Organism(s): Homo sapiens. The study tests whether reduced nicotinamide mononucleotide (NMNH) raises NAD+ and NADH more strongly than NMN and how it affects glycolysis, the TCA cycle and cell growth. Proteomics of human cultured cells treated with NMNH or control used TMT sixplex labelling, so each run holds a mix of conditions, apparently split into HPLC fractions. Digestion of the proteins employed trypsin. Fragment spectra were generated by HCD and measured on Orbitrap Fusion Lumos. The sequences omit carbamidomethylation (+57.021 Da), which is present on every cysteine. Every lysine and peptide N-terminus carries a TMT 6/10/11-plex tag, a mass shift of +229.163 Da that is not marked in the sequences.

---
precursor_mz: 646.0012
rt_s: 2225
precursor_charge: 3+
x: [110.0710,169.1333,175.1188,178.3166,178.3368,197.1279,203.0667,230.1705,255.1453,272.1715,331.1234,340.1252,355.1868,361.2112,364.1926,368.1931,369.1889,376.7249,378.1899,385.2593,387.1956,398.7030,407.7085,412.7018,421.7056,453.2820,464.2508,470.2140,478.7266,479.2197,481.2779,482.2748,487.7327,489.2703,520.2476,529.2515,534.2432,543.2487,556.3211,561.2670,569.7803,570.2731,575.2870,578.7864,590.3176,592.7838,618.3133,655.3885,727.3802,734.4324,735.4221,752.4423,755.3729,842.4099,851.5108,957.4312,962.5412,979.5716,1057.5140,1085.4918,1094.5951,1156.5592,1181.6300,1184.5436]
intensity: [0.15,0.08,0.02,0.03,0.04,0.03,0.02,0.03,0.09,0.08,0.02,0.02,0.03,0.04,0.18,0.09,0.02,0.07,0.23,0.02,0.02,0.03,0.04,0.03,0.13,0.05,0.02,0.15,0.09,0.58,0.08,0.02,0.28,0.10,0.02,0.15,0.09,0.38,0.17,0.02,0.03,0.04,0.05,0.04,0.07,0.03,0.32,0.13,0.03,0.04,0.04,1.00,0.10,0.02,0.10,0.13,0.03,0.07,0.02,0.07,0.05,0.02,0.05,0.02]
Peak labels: 110.0710 -> Imm-H; 169.1333 -> internal VP-CO; 175.1188 -> y1; 197.1279 -> internal VP; 203.0667 -> internal SD; 230.1705 -> tag ion; 255.1453 -> y2-NH3; 272.1715 -> y2; 331.1234 -> internal SDQ; 340.1252 -> internal HSD; 361.2112 -> b1; 368.1931 -> internal PVGN; 376.7249 -> y7++; 378.1899 -> b4++; 385.2593 -> y3; 412.7018 -> b5-H2O++; 421.7056 -> b5++; 470.2140 -> b6-H2O++; 479.2197 -> b6++; 481.2779 -> internal PVGNI; 482.2748 -> y4-NH3; 489.2703 -> b2; 534.2432 -> b7-H2O++; 543.2487 -> b7++; 556.3211 -> y5; 590.3176 -> a3; 592.7838 -> b8++; 618.3133 -> b3; 655.3885 -> y6; 727.3802 -> a4; 735.4221 -> y7-NH3; 752.4423 -> y7; 755.3729 -> b4; 842.4099 -> b5; 851.5108 -> y8; 957.4312 -> b6; 962.5412 -> y9-NH3; 979.5716 -> y9; 1085.4918 -> b7; 1094.5951 -> y10; 1181.6300 -> y11
Candidate sequences:
  MQEHSDQVPVGNIPR | very high
Modifications: only the fixed ones
Monoisotopic mass: 1934.9835 Da
Protein: DNA replication licensing factor MCM7 (MCM7, P33993)
Taxon: Homo sapiens
Residues whose order the peaks leave open: G11-N12